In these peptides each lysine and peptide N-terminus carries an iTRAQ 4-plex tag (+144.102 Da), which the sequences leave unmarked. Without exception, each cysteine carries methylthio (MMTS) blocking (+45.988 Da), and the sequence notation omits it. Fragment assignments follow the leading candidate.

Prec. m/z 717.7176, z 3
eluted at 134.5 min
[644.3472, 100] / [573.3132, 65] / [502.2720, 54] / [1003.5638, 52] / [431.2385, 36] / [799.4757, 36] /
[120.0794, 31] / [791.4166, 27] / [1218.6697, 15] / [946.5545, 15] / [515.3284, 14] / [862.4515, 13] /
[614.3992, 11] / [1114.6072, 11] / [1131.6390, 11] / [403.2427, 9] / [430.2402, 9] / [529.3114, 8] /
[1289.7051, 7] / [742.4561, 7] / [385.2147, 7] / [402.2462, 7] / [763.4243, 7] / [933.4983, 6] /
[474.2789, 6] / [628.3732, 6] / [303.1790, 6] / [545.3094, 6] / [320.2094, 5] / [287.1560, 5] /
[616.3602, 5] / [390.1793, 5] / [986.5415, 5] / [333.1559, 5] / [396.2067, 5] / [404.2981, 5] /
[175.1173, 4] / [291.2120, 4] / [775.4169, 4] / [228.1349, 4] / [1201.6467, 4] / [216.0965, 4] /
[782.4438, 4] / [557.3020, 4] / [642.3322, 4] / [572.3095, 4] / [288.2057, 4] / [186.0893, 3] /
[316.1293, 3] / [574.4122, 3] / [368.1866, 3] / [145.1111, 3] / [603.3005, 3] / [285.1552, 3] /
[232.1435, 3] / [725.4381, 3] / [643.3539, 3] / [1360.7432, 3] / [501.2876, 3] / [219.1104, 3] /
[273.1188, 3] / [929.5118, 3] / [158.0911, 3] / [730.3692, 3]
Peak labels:
y1	175.12
y2	288.21
y3	402.25
y4	515.33
y5	614.40
y6	742.46
y7	799.48
y8	946.55
y9	1003.56
y10	1131.64
y11	1218.67
y12	1289.71
y13	1360.74
b1	232.14
b2	303.18
b3	431.24
b4	502.27
b5	573.31
b6	644.35
b7	791.42
b8	862.45
b9	933.50
y1-NH3	158.09
y3-NH3	385.21
y6-NH3	725.44
y7-NH3	782.44
y8-NH3	929.51
y9-NH3	986.54
y10-NH3	1114.61
y11-NH3	1201.65
a3	403.24
a4	474.28
a7	763.42
int QG	186.09
int SQ	216.10
int QV	228.13
int SQG	273.12
int GQV	285.16
int QGF	333.16
int QGFG	390.18
F immonium	120.08
tag ion	145.11
Best match: SAQAAAFAASQGFGQVLNLR
Conf.: confident, 99%
Alternatives: n/a
Mass error: -2.1 ppm
Intensity explained: 86%
Bond coverage: 19 of 19
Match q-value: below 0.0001
Protein match: Rhodanese-like domain-containing protein (DN052_09145, A0A2W1KMP7)
Residues: 72-91
Taxon: Acidithiobacillus ferrooxidans
Residues the ladder does not order: none

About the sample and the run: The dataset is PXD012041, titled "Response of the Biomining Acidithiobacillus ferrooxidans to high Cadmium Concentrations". The origin of the sample is Acidithiobacillus ferrooxidans ATCC 53993. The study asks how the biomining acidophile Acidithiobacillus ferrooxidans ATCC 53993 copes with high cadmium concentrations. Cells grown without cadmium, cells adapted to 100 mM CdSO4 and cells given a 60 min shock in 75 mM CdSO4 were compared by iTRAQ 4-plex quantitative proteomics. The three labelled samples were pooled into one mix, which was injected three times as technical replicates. Recorded for this sample: strain: ATCC 53993; material: cells; itraq mix: control (114), adapted to 100 mM CdSO4 (115), 60 min shock in 75 mM CdSO4 (116). The proteins were cleaved with trypsin. The peptides were measured on TripleTOF 5600.